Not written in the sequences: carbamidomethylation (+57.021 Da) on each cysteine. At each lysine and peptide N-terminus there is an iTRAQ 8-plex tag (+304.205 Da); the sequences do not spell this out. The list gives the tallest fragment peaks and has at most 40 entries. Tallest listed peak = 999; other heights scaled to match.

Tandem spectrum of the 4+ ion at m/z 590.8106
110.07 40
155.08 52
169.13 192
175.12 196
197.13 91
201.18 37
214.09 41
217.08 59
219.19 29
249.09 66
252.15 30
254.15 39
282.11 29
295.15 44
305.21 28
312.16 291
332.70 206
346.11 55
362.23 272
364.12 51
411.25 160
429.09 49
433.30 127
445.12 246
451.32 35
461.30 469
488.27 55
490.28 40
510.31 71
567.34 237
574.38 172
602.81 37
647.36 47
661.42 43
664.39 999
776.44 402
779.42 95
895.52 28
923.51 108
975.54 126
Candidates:
#1 GVLSDFM[+15.9949]TDVPVDPGVVHR (confident, 99%)
Chemical formula: C97[13C]7H166N27[15N]O32S | Mass error: -0.7 ppm | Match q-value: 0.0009 | From protein: Tumor protein D54 (Tpd52l2, Q6PCT3) | Location: 16-34 | Neutral mass: 2359.213 Da
Assignments: {"H immonium": 110.07, "PG internal": 155.08, "VP-CO internal": 169.13, "y1": 175.12, "VP internal": 197.13, "TD internal": 217.08, "M[+15.9949]T internal": 249.09, "PGV internal": 254.15, "y2-NH3": 295.15, "tag ion": 305.21, "DVP internal": 312.16, "y6 2+": 332.70, "M[+15.9949]TD-H2O internal": 346.11, "b1": 362.23, "M[+15.9949]TD internal": 364.12, "y3": 411.25, "a2": 433.30, "b2": 461.30, "y9 2+": 488.27, "PGVVH internal": 490.28, "y4": 510.31, "y5": 567.34, "b3": 574.38, "y6-NH3": 647.36, "b4": 661.42, "y6": 664.39, "b5": 776.44, "y7": 779.42, "a6": 895.52, "b6": 923.51, "y9": 975.54}

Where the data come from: Source organism: Rattus rattus. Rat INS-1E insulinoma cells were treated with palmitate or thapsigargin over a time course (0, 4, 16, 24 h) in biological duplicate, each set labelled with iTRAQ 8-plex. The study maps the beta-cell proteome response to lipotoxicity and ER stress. Sample conditions: material: INS-1E insulinoma cells; strain: INS-1E. Protease used: trypsin. Acquisition details: instrument LTQ Orbitrap Velos, fragmentation HCD.